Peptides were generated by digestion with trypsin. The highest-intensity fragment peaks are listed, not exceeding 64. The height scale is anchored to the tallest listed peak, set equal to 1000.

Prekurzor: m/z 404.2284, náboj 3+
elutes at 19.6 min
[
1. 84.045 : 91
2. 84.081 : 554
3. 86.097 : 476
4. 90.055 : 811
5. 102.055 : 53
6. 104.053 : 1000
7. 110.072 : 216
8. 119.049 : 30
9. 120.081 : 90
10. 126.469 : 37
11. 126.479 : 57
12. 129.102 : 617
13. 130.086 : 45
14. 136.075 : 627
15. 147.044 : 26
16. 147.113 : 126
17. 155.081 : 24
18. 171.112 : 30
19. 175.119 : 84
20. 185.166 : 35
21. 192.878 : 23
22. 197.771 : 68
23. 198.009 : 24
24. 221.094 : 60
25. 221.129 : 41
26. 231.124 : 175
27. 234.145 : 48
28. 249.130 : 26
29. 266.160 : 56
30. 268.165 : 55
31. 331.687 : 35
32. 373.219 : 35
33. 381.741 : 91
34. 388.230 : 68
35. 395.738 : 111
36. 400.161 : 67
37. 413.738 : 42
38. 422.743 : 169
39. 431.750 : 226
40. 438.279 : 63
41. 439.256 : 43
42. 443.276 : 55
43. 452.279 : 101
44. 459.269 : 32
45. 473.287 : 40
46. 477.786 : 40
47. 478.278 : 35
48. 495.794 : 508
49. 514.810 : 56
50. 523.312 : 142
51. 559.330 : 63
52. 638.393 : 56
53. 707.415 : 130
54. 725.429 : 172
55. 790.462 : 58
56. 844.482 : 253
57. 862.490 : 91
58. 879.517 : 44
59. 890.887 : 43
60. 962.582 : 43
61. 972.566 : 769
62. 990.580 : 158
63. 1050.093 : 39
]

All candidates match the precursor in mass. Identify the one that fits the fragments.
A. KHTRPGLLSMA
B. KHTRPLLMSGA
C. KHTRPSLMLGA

A

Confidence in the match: 0.99
What each peak is:
90.06	y1
221.09	y2
844.48	y8
422.74	y8 2+
266.16	b2
523.31	b4
790.46	b7
395.74	b7 2+
452.28	b8 2+
990.58	b9
495.79	b9 2+
413.74	y8-H2O 2+
249.13	b2-NH3
443.28	b8-H2O 2+
972.57	b9-H2O
962.58	a9
155.08	int(PG)
171.11	int(GL)
268.17	int(PGL)
84.08	K-NH3 immonium
86.10	L/I immonium
104.05	M immonium
110.07	H immonium